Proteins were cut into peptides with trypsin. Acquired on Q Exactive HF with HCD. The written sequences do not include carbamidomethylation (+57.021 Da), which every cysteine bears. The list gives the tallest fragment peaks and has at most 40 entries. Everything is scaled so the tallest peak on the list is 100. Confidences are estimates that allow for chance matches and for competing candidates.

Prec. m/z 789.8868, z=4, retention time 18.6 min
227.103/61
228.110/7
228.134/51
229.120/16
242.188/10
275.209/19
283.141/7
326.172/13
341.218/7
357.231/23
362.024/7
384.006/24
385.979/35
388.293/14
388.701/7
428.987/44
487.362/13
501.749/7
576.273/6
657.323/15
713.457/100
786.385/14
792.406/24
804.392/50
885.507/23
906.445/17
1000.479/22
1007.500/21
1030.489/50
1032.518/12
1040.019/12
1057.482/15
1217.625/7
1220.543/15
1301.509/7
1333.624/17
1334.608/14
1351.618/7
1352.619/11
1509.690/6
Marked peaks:
m/z 275.209: y2
m/z 388.293: y3
m/z 487.362: y4
m/z 713.457: y6
m/z 357.231: y6++
m/z 885.507: y8
m/z 1217.625: y11
m/z 1007.500: y18++
m/z 229.120: b2
m/z 657.323: b6
m/z 804.392: b7
m/z 1030.489: b9
m/z 786.385: b7-H2O
m/z 227.103: PE internal
m/z 242.188: LK internal
m/z 326.172: PEV internal
Rank 1: LDGKNEFPEISTTSKYEANM(ox)GDPEVLKK (fairly high, 90%)
Elemental formula: C137H218N34O49S
Monoisotopic mass: 3155.5333 Da
Share of listed intensity explained: 54%
Bonds covered: 11 of 27
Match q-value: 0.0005